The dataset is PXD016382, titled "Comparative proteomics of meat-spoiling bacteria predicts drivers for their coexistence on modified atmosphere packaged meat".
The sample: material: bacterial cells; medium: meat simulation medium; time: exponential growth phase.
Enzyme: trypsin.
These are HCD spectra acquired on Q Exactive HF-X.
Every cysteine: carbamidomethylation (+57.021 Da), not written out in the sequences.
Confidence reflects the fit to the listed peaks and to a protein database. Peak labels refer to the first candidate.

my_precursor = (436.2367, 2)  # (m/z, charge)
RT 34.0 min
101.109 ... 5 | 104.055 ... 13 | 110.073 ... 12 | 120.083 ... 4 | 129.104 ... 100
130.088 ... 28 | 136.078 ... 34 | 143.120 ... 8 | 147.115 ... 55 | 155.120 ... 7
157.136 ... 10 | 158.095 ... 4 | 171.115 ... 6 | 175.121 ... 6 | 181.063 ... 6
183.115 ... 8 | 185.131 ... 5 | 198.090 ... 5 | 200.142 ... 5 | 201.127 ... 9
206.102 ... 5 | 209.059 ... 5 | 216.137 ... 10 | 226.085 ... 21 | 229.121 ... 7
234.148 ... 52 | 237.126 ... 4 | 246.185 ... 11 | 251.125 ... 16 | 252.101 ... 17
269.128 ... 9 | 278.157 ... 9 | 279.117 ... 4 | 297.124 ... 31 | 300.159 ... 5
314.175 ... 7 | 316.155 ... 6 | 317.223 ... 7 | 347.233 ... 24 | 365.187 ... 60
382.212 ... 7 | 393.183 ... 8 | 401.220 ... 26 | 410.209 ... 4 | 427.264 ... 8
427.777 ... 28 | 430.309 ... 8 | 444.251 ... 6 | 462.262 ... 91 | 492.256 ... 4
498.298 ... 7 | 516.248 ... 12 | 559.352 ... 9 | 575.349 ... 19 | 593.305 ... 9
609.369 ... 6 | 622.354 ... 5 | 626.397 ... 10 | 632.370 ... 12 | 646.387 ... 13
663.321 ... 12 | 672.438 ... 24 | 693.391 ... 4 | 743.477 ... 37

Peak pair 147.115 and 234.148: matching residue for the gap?
Measured gap 87.033 versus residue mass 87.032: a match to serine (S).

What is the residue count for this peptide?
8 residues in total.

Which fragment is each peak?
101.109: immonium K | 129.104: y1-18 | 130.088: y1-17 | 147.115: y1 | 216.137: y2-18 | 234.148: y2 | 269.128: a3 | 297.124: b3 | 347.233: y3 | 575.349: y5 | 632.370: y6

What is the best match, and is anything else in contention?
(pyro)-QQGVELSK
P(correct): 0.99

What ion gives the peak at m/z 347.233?
The ion y3 gives the peak at m/z 347.233; it corresponds to the last 3 residues (LSK), charge 1+.

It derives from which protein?
PTS glucitol/sorbitol transporter subunit IIC (RAK27_03690, A0AAW9K1Z8, Carnobacterium maltaromaticum), residues 170 to 177.